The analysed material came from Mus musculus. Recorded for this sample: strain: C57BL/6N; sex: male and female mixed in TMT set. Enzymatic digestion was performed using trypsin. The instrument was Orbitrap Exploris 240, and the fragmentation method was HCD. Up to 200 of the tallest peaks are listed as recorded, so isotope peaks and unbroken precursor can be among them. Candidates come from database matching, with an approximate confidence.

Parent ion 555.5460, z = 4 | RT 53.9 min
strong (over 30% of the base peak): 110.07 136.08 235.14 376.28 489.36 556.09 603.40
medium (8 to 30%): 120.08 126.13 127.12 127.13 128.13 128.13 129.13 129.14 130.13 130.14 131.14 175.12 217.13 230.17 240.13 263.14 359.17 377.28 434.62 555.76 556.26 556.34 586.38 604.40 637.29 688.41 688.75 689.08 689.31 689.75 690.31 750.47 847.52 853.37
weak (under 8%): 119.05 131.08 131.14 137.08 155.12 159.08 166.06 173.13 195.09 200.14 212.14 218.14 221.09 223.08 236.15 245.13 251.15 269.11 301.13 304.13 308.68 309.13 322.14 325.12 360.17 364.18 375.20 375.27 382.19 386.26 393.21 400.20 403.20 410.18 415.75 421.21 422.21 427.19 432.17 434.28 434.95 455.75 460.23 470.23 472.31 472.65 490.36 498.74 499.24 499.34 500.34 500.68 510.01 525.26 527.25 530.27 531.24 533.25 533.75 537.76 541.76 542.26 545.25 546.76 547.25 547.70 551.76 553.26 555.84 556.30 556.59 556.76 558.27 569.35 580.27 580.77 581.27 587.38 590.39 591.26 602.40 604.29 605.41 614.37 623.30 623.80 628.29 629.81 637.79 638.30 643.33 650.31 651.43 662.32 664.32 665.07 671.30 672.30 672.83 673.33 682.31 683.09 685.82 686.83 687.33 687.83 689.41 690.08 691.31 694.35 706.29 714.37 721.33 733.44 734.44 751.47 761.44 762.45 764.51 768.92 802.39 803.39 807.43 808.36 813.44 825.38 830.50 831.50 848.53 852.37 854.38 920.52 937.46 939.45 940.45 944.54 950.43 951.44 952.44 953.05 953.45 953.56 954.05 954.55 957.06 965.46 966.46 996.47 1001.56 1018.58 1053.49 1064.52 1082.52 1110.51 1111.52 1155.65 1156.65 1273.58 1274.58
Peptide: VYGTVYHMIHGNPFNLK(+229.16) 0.99
Modified residues: a TMT 6/10/11-plex tag on K17
Elemental formula: C101[13C]4H156N25[15N]O25S
Theoretical neutral mass: 2218.1560 Da
Error: -0.5 ppm
Intensity explained: 60%
Bonds covered: 12 of 16
Source protein: Glycine N-acyltransferase (Glyat, Q91XE0)
Location: 28-44
Taxon: Mus musculus
Fragment ions: 376.28 y1 +K(+229.16), 489.36 y2 +L, 603.40 y3 +N, 750.47 y4 +F, 847.52 y5 +P, 1018.58 y7 +GN, 1155.65 y8 +H, 768.92 y11++ +HMI, 263.14 b2 +VY, 421.21 b4 +GT, 951.44 b8, 1064.52 b9 +I, 629.81 b11++ +HG, 686.83 b12++ +N, 586.38 y3-NH3, 733.44 y4-NH3, 830.50 y5-NH3, 415.75 y5-NH3++, 944.54 y6-NH3, 1001.56 y7-NH3, 245.13 b2-H2O, 403.20 b4-H2O, 802.39 b7-H2O, 235.14 a2, 393.21 a4, 131.08 int GT-CO, 159.08 int GT, 195.09 int HG, 221.09 int YG, 251.15 int IH, 269.11 int HM, 301.13 int YH, 304.13 int YGT-H2O, 309.13 int HGN, 322.14 int YGT, 359.17 int NPF, 375.20 int FNL, 382.19 int HMI, 400.20 int VYH, 422.21 int IHGN, 432.17 int YHM, 531.24 int VYHM, 545.25 int YHMI, 110.07 imm H, 120.08 imm F, 136.08 imm Y, 230.17 whole tag, 126.13 tag reporter, 127.12 tag reporter, 127.13 tag reporter, 128.13 tag reporter, 128.13 tag reporter, 129.13 tag reporter, 129.14 tag reporter, 130.13 tag reporter, 130.14 tag reporter, 131.14 tag reporter, 131.14 tag reporter, 137.08 imm Y iso1, 236.15 a2 iso1, 360.17 int NPF iso1, 377.28 y1 iso1, 490.36 y2 iso1, 587.38 y3-NH3 iso1, 604.40 y3 iso1, 605.41 y3 iso2, 687.33 b12++ iso1, 687.83 b12++ iso2, 734.44 y4-NH3 iso1, 751.47 y4 iso1, 803.39 b7-H2O iso1, 831.50 y5-NH3 iso1, 848.53 y5 iso1, 952.44 b8 iso1, 953.45 b8 iso2, 1156.65 y8 iso1